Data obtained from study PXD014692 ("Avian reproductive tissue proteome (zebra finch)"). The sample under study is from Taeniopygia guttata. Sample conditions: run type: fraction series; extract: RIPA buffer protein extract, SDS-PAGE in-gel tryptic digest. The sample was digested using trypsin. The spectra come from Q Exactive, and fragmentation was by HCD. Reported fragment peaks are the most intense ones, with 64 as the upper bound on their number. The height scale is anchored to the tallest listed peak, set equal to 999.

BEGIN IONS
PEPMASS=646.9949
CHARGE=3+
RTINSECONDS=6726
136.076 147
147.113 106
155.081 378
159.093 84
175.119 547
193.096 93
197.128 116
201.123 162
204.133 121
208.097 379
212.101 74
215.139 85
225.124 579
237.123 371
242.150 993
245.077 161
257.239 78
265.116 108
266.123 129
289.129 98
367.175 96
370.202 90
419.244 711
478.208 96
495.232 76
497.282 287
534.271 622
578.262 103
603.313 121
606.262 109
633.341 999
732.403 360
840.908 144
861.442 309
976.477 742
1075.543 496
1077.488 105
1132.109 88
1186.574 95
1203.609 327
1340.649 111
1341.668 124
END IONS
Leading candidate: LQQTQHQVDEVVDIMR - 0.99
Modified residues: none | Chemical formula: C81H135N25O28S | Cleavages seen: 12 of 15 | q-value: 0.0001 | Protein match: V-SNARE coiled-coil homology domain-containing protein (VAMP3, H0YWF9) | Location: 259-274
Peak annotations: {"y1": 175.119, "b2-NH3": 225.124, "b2": 242.150, "int. DE": 245.077, "int. QH": 266.123, "y2-NH3": 289.129, "int. TQH": 367.175, "b3": 370.202, "y3": 419.244, "int. QTQH": 495.232, "y4": 534.271, "y5": 633.341, "y6": 732.403, "y14-NH3++": 840.908, "y7": 861.442, "y8": 976.477, "y9": 1075.543, "y10-NH3": 1186.574, "y10": 1203.609, "y11": 1340.649}